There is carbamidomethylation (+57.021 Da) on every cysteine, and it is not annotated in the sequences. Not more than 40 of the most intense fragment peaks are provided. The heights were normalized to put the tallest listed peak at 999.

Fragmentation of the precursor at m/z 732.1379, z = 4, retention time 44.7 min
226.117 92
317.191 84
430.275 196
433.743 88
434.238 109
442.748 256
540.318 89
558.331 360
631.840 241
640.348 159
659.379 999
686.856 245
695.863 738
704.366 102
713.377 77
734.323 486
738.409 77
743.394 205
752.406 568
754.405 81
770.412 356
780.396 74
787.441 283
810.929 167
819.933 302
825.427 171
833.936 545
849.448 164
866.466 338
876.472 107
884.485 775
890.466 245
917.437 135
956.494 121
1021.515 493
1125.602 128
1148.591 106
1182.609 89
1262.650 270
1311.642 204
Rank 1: ELLEDKNLAVHQLYIFDPQTQLAAR
Conf.: 0.90
Modifications: none; Elemental formula: C132H209N35O40; Calculated monoisotopic mass: 2924.5396 Da; Precursor mass error: -5.8 ppm; Share of listed intensity explained: 75%; Protein: Gamma carbonic anhydrase (PPAR00522_LOCUS14646, A0A7S0YK00); Protein positions: 283-307; Neutral mass: 2924.522 Da; Order taken from the database: E1-V10, F16-D17, A23-R25
Marked peaks:
226.117 92 PQ internal
317.191 84 y(3)
430.275 196 y(4)
433.743 88 y(8)-H2O²⁺
434.238 109 y(8)-NH3²⁺
442.748 256 y(8)²⁺
540.318 89 unassigned
558.331 360 y(5)
631.840 241 b(11)²⁺
640.348 159 unassigned
659.379 999 y(6)
686.856 245 b(12)-H2O²⁺
695.863 738 b(12)²⁺
704.366 102 unassigned
713.377 77 unassigned
734.323 486 unassigned
738.409 77 unassigned
743.394 205 b(13)-H2O²⁺
752.406 568 b(13)²⁺
754.405 81 unassigned
770.412 356 y(7)-NH3
780.396 74 unassigned
787.441 283 y(7)
810.929 167 unassigned
819.933 302 unassigned
825.427 171 b(14)-NH3²⁺
833.936 545 b(14)²⁺
849.448 164 unassigned
866.466 338 y(8)-H2O
876.472 107 unassigned
884.485 775 y(8)
890.466 245 b(15)²⁺
917.437 135 unassigned
956.494 121 unassigned
1021.515 493 b(17)²⁺
1125.602 128 b(10)
1148.591 106 unassigned
1182.609 89 unassigned
1262.650 270 b(11)
1311.642 204 unassigned

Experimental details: Sample from Polytomella sp. SAG 198.80. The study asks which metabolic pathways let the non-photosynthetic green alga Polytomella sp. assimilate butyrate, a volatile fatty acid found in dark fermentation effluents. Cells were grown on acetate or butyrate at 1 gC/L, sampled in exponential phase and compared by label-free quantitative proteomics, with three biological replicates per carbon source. Conditions of this sample: strain: SAG 198.80; material: cells; medium: HAP medium with acetate (1 gC/L); time: exponential growth phase. The protease used was trypsin. The experiment used Q Exactive HF as its mass spectrometer.